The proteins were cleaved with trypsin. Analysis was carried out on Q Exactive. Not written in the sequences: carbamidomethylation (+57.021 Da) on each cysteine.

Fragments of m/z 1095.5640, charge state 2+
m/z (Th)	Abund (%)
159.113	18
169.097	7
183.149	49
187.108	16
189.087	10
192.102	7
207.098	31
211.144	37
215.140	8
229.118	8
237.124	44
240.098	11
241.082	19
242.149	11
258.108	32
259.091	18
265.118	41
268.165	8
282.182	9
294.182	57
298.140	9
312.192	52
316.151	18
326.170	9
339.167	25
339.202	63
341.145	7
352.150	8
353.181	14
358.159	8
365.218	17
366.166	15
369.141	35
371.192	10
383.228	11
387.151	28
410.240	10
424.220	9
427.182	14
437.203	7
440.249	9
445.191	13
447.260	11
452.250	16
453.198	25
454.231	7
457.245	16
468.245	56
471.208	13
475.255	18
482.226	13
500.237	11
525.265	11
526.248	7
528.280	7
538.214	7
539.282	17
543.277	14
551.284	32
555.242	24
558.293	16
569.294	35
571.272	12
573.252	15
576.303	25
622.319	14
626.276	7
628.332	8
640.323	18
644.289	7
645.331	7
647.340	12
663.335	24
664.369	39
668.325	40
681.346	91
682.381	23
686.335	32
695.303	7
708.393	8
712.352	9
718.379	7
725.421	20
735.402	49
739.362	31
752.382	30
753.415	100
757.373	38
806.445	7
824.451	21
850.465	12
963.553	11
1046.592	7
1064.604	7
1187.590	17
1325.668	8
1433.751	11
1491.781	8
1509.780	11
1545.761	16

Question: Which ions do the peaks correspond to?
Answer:
207.10: y2 +TS
471.21: y4 +TY
681.35: y6 +PI
752.38: y7 +A
1433.75: y13
187.11: b2 +SV
316.15: b3 +E
445.19: b4 +E
573.25: b5 +Q
686.34: b6 +L
757.37: b7 +A
1325.67: b12
1509.78: b14 +LA
189.09: y2-H2O
352.15: y3-H2O
453.20: y4-H2O
663.34: y6-H2O
169.10: b2-H2O
298.14: b3-H2O
427.18: b4-H2O
555.24: b5-H2O
668.33: b6-H2O
739.36: b7-H2O
1491.78: b14-H2O
159.11: a2
282.18: int. LAP
294.18: int. PIT-H2O
312.19: int. PIT
339.20: int. PLQ
353.18: int. EQL-H2O
358.16: int. VEE
366.17: int. TYT
369.14: int. EEQ-H2O
371.19: int. EQL
383.23: int. TLAP
387.15: int. EEQ
410.24: int. QLAP
468.25: int. PLQE
475.26: int. PITY
500.24: int. EEQL
569.29: int. PLQET
576.30: int. PITYT
682.38: int. PLQETL

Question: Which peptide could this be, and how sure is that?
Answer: SVEEQLAPLQETLAPITYTS
Confidence: confident, 99%

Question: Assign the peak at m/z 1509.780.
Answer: The signal at m/z 1509.780 is annotated b14: the first 14 residues (SVEEQLAPLQETLA), charge 1+.

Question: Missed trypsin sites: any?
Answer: Zero missed sites.

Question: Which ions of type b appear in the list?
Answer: b2, b3, b4, b5, b6, b7, b12 and b14.

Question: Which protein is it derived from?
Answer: Ribosomal protein L13a (LOC112283606, A9SBR7, Physcomitrium patens), residues 189 to 208.